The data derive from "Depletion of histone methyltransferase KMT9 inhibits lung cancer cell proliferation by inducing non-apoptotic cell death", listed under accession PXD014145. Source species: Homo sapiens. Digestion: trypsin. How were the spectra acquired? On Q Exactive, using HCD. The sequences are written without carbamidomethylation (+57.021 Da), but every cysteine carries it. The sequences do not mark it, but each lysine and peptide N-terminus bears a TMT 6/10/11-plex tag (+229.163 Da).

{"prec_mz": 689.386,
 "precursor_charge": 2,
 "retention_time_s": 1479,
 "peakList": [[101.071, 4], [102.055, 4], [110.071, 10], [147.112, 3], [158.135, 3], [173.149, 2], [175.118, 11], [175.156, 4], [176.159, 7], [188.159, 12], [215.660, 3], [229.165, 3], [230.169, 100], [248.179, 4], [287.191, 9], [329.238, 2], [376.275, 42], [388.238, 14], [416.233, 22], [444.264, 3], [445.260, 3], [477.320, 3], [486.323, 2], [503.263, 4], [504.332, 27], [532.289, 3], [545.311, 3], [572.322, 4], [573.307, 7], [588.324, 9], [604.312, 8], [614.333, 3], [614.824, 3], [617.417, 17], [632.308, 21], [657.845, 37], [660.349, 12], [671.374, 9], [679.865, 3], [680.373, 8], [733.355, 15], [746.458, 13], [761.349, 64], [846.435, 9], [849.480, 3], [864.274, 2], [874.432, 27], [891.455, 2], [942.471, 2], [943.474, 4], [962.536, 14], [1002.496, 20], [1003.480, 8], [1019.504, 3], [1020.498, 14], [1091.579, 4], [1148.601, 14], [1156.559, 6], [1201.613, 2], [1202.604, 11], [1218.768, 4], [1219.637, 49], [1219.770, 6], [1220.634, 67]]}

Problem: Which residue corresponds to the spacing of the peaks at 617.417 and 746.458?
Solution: The two peaks differ by 129.041; this matches glutamate (E), residue mass 129.043.

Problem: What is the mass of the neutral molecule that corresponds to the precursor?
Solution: A neutral mass of 1376.757 Da follows from (m/z − 1.00728) × 2.

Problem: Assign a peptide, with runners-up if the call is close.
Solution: GQ[Deamidated]SEEIQK
Chance of being right: 99%

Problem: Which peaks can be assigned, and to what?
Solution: {"230.169": "cleaved tag", "761.349": "b5+", "376.275": "y1+", "504.332": "y2+", "874.432": "b6+", "416.233": "b2+", "632.308": "b4+", "1002.496": "b7+", "617.417": "y3+", "733.355": "a5+", "962.536": "y6+", "388.238": "a2+", "746.458": "y4+", "287.191": "b1+", "846.435": "a6+", "680.373": "parent-H2O++", "604.312": "a4+", "1091.579": "y7+", "101.071": "Imm-Q", "503.263": "b3+", "102.055": "Imm-E", "486.323": "y2-H2O+"}

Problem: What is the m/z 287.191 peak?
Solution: The annotation at m/z 287.191 is b1+, which stands for the first residue (G), charge 1+.

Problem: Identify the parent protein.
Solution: Large ribosomal subunit protein eL24 (RPL24, P83731), residues 62 to 69.